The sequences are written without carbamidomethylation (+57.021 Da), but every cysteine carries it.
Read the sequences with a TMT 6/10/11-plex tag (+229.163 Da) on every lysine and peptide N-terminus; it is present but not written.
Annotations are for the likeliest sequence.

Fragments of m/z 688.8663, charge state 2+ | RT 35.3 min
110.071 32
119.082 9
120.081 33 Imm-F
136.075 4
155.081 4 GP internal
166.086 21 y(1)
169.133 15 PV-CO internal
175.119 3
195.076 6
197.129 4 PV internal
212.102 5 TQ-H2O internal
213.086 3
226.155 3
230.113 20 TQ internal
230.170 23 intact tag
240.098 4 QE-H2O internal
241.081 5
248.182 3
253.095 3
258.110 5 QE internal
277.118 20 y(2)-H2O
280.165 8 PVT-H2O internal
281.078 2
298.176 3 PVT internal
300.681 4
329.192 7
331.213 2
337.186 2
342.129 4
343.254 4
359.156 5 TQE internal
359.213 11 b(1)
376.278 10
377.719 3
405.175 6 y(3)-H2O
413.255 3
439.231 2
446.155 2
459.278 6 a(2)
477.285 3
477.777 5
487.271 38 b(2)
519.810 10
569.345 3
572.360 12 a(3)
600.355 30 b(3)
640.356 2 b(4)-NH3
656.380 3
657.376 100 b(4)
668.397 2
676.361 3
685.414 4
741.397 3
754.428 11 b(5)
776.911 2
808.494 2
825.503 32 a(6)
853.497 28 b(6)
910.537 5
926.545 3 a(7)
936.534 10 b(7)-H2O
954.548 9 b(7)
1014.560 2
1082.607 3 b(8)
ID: EQLGPVTQEF [near certain]
PTMs: only the fixed ones
Elemental formula: C59[13C]4H98N13[15N]O20
Calculated mass: 1375.7186 Da
Precursor mass error: -0.4 ppm
Bonds covered: 9 of 9
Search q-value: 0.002

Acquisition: The sample was sourced from Homo sapiens. The sample: material: vitreous humor. Protease used: trypsin. Fragment spectra were generated by HCD and measured on Orbitrap Exploris 480.